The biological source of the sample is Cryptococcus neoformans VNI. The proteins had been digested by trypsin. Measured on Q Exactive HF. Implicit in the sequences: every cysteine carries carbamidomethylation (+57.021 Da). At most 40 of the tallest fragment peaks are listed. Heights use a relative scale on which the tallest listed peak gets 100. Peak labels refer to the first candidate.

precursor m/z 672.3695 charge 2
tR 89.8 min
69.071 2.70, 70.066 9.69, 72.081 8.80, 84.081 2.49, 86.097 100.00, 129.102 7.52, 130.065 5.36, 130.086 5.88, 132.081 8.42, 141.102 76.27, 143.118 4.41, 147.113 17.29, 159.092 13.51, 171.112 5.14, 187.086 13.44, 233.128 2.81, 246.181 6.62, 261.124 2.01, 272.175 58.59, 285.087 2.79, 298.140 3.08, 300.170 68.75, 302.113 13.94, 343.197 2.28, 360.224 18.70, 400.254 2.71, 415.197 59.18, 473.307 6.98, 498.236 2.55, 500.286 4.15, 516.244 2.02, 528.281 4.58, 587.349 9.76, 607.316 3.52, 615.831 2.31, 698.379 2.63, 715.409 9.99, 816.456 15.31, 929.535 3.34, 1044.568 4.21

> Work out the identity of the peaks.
[(147.11, "y1"), (246.18, "y2"), (360.22, "y3"), (473.31, "y4"), (587.35, "y5"), (715.41, "y6"), (816.46, "y7"), (929.54, "y8"), (1044.57, "y9"), (615.83, "y10^2+"), (300.17, "b2"), (415.20, "b3"), (528.28, "b4"), (129.10, "y1-18"), (130.09, "y1-17"), (343.20, "y3-17"), (698.38, "y6-17"), (607.32, "y10-17^2+"), (272.18, "a2"), (500.29, "a4"), (302.11, "internal WD"), (516.24, "internal WDLT"), (72.08, "immonium V"), (84.08, "immonium K-17"), (86.10, "immonium L/I"), (159.09, "immonium W")]

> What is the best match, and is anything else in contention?
IWDLTQNINVK
Probability correct: 0.99